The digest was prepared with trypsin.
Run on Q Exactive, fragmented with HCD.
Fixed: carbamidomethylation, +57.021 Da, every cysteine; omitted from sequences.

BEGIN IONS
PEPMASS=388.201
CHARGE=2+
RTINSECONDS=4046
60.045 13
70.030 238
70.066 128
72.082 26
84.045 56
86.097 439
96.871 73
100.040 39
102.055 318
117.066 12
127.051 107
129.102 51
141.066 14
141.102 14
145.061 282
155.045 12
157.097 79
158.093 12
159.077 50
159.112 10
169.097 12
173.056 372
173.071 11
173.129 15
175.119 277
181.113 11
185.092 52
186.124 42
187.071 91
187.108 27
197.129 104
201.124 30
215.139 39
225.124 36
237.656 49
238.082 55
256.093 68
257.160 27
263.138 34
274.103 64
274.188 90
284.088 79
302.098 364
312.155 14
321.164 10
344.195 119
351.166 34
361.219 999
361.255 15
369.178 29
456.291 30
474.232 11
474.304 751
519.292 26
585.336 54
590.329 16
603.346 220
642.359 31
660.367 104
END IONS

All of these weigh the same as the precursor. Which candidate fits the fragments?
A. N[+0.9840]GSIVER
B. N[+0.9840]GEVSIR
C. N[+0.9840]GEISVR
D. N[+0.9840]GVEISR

Answer: C

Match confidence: confident
What each peak is: 60.05 immonium S | 72.08 immonium V | 84.05 immonium E-H2O | 86.10 immonium L/I | 102.06 immonium E | 145.06 a2 | 155.05 b2-H2O | 158.09 y1-NH3 | 159.08 internal GE-CO | 159.11 internal SV-CO | 169.10 internal SV-H2O | 173.06 b2 | 173.13 internal IS-CO | 175.12 y1 | 187.07 internal GE | 187.11 internal SV | 201.12 internal IS | 237.66 y4 2+ | 257.16 y2-NH3 | 274.10 a3 | 274.19 y2 | 284.09 b3-H2O | 302.10 b3 | 344.20 y3-NH3 | 361.22 y3 | 456.29 y4-H2O | 474.30 y4 | 585.34 y5-H2O | 603.35 y5 | 642.36 y6-H2O | 660.37 y6